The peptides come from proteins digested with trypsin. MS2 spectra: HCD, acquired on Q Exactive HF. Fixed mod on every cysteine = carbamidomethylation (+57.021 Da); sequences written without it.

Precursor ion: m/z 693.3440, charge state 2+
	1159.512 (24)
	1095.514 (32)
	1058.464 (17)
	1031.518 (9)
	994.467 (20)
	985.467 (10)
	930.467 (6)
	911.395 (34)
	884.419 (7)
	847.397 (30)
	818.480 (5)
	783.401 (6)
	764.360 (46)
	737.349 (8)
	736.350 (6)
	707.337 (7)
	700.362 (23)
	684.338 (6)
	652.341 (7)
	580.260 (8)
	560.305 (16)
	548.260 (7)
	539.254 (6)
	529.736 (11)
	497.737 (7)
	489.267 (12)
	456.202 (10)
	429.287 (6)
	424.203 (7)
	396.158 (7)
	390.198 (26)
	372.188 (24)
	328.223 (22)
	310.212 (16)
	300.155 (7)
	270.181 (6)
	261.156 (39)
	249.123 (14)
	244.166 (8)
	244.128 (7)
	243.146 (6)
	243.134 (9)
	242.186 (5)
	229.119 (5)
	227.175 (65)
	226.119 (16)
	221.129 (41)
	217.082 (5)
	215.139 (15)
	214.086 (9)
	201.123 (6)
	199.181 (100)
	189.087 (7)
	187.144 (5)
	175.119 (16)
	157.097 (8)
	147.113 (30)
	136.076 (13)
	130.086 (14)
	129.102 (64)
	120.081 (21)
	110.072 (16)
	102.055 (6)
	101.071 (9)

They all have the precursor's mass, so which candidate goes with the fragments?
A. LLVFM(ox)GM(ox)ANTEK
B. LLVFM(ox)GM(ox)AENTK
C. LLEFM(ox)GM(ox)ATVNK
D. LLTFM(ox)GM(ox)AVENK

The answer is D. Matched fragment ions of the b and y series: 4 for A, 4 for B, 6 for C and 15 for D.

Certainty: 0.99
Assigned peaks:
y(1) 147.113
y(2) 261.156
y(3) 390.198
y(4) 489.267
y(5) 560.305
y(6) 707.337
y(7) 764.360
y(8) 911.395
y(8) 2+ 456.202
y(9) 1058.464
y(9) 2+ 529.736
y(10) 1159.512
y(10) 2+ 580.260
b(2) 227.175
b(3) 328.223
y(1)-H2O 129.102
y(1)-NH3 130.086
y(2)-H2O 243.146
y(2)-NH3 244.128
y(3)-H2O 372.188
y(7)-CH4SO 700.362
y(8)-CH4SO 847.397
y(8)-CH4SO 2+ 424.203
y(9)-CH4SO 994.467
y(9)-CH4SO 2+ 497.737
y(10)-CH4SO 1095.514
y(10)-CH4SO 2+ 548.260
b(3)-H2O 310.212
a(2) 199.181
prec-H2O 2+ 684.338
int. LT-CO 187.144
int. VE-CO 201.123
int. LT 215.139
int. TF-CO 221.129
int. VE 229.119
int. TF 249.123
int. AVE 300.155
int. TFM(ox) 396.158
immonium E 102.055
immonium F 120.081